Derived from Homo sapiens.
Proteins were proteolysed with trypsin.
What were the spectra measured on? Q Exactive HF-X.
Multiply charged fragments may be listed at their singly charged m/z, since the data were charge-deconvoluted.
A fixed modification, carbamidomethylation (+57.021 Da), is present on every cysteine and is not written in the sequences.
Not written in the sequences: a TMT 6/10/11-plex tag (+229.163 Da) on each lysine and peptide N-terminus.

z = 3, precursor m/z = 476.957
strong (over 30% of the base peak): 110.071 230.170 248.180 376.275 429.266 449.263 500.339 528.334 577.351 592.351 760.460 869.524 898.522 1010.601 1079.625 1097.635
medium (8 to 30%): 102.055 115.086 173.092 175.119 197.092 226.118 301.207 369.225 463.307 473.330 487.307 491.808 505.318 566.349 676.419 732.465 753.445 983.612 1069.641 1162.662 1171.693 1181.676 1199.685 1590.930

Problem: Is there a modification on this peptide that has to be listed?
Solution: The answer is no.

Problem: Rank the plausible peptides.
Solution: AAGVPQVNSK (very high)

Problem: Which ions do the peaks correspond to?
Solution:
intact tag 230.17
b1 301.21
y1 376.28
b3 429.27
y2 463.31
a4 500.34
b4 528.33
y3 577.35
y4 676.42
b6 753.45

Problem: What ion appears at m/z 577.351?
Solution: Peak m/z 577.351 -> y3: the last 3 residues (NSK), charge 1+.

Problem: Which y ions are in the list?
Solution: y1, y2, y3 and y4.